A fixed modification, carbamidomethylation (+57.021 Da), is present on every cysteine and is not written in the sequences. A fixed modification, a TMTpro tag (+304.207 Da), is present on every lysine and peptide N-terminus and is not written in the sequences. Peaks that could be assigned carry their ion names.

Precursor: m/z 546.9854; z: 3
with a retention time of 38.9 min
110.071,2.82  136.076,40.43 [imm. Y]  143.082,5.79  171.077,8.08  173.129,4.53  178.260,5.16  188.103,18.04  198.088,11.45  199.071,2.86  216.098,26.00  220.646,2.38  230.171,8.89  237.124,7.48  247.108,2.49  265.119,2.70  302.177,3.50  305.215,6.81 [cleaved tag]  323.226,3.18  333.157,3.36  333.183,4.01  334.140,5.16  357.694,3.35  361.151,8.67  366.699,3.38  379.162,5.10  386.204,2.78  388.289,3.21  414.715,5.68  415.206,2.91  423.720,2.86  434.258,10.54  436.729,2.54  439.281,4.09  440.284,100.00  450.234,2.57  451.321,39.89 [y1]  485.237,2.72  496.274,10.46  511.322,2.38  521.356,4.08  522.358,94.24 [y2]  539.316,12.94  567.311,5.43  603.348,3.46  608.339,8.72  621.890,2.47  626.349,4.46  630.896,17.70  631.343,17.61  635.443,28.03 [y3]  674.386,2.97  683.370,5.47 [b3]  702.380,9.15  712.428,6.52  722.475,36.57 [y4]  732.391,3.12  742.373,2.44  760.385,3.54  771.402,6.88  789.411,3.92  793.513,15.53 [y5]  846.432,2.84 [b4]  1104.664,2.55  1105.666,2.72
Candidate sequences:
1. NTYYASIAK	very strong, 99%
Share of listed intensity explained: 39%
Bond coverage: 6 of 8
From protein: Medium-chain specific acyl-CoA dehydrogenase, mitochondrial (Acadm, P45952)
Location: 350-358
Organism: Mus musculus

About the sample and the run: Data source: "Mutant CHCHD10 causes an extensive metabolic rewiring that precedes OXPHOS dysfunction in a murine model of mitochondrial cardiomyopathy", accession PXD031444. The sample originates from Mus musculus. Experimental condition: material: heart. For digestion, trypsin was used. Fragmentation: HCD; instrument: Orbitrap Fusion Lumos.